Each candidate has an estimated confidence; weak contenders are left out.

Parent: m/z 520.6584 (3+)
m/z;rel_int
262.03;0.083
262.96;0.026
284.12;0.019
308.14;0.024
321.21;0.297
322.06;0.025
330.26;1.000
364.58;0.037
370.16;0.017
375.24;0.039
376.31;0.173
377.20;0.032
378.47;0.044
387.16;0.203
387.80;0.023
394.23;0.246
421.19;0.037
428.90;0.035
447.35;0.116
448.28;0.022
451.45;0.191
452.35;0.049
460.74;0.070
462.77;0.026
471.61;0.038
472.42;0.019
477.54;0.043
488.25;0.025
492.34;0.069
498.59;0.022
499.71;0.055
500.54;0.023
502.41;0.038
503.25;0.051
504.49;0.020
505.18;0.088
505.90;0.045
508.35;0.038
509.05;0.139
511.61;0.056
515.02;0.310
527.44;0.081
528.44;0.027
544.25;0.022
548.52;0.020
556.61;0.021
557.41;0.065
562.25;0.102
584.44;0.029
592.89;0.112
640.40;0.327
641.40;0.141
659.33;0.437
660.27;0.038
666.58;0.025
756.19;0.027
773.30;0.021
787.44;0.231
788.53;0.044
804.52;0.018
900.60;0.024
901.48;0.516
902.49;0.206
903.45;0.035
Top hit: (tmt)-AIILFNPDAK(tmt)
Probability correct: 0.99
Modified residues: a TMT 6/10/11-plex tag on the N-terminus and a TMT 6/10/11-plex tag on K10
Formula: C68[13C]8H124N14[15N]2O18
Monoisotopic mass: 1558.9489 Da
Error: +2.9 ppm
Source protein: Retinoic acid receptor RXR-beta (RXRB, P28702)
Position in protein: 443-452
Neutral mass: 1558.953 Da
Order not fixed by the main ion series: A1-I3
Matched peaks: y4^2+ (330.26); y1 (376.31); y1 13C (377.20); y5^2+ (387.16); b5^2+ (394.23); y2 (447.35); y2 13C (448.28); b6^2+ (451.45); y6^2+ (460.74); b7^2+ (499.71); b3 (527.44); b3 13C (528.44); y3-H2O (544.25); y3 (562.25); b9^2+ (592.89); b4 (640.40); b4 13C (641.40); y4 (659.33); y4 13C (660.27); y5 (773.30); b5 (787.44); b5 13C (788.53); b6 (901.48); b6 13C (902.49)

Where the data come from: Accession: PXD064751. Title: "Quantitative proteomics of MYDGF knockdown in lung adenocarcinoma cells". The sample analysed here came from Homo sapiens. Protein in TEABC, TCEP reduction, MMTS alkylation, trypsin digestion, TMT 6-plex labelling and pooling; SCX fractionation then nano reversed-phase C18 LC-MS/MS on an Orbitrap Fusion Lumos. Protein digestion was performed with trypsin. Which instrument and fragmentation? Orbitrap Fusion Lumos and CID. Low-resolution MS/MS; allow 0.5 m/z on fragment masses.